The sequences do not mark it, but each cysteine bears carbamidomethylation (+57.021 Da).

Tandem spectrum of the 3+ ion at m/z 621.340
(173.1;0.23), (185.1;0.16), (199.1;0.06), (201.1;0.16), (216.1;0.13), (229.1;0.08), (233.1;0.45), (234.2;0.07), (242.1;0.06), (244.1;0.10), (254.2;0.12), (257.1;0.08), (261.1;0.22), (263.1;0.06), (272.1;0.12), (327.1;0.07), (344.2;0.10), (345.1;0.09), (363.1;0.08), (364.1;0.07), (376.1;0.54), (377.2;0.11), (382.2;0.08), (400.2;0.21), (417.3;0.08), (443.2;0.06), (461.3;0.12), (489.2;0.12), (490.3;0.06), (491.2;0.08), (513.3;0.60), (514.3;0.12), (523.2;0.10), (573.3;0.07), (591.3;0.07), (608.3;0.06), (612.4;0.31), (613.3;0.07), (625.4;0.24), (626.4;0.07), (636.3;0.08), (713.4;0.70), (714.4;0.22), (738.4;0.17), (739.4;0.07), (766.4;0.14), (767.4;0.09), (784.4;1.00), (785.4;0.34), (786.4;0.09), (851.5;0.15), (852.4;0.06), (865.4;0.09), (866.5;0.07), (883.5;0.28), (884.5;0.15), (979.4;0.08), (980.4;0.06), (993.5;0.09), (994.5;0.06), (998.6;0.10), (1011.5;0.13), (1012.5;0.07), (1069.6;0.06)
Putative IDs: {"LFDIFSQQVATVIQSR[Label:13C(6)15N(4)]": 0.99}
Modifications: a heavy SILAC label on R16
Share of listed intensity explained: 69%
Cleavages seen: 13 of 15
Protein: Vacuolar protein sorting-associated protein 35 (VPS35, Q96QK1)
Residues: 324-339
Protein's organism: Homo sapiens
Annotation:
(173.1;0.23) n/a, (185.1;0.16) y1, (199.1;0.06) n/a, (201.1;0.16) n/a, (216.1;0.13) n/a, (229.1;0.08) n/a, (233.1;0.45) a2, (234.2;0.07) n/a, (242.1;0.06) n/a, (244.1;0.10) n/a, (254.2;0.12) y2-H2O, (257.1;0.08) y4++, (261.1;0.22) b2, (263.1;0.06) n/a, (272.1;0.12) y2, (327.1;0.07) n/a, (344.2;0.10) n/a, (345.1;0.09) n/a, (363.1;0.08) n/a, (364.1;0.07) n/a, (376.1;0.54) b3, (377.2;0.11) b3 iso1, (382.2;0.08) y3-H2O, (400.2;0.21) y3, (417.3;0.08) n/a, (443.2;0.06) n/a, (461.3;0.12) a4, (489.2;0.12) b4, (490.3;0.06) n/a, (491.2;0.08) n/a, (513.3;0.60) y4, (514.3;0.12) y4 iso1, (523.2;0.10) n/a, (573.3;0.07) n/a, (591.3;0.07) n/a, (608.3;0.06) a5, (612.4;0.31) y5, (613.3;0.07) y5 iso1, (625.4;0.24) n/a, (626.4;0.07) n/a, (636.3;0.08) b5, (713.4;0.70) y6, (714.4;0.22) y6 iso1, (738.4;0.17) n/a, (739.4;0.07) n/a, (766.4;0.14) y7-H2O, (767.4;0.09) n/a, (784.4;1.00) y7, (785.4;0.34) y7 iso1, (786.4;0.09) n/a, (851.5;0.15) b7, (852.4;0.06) b7 iso1, (865.4;0.09) y8-H2O, (866.5;0.07) n/a, (883.5;0.28) y8, (884.5;0.15) y8 iso1, (979.4;0.08) b8, (980.4;0.06) n/a, (993.5;0.09) n/a, (994.5;0.06) n/a, (998.6;0.10) n/a, (1011.5;0.13) y9, (1012.5;0.07) y9 iso1, (1069.6;0.06) n/a

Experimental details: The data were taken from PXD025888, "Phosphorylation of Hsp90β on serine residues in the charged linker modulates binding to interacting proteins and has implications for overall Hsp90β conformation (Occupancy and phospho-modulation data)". Organism: Homo sapiens. The instrument in this experiment was Orbitrap Fusion. Fragment tolerance: 0.5 m/z.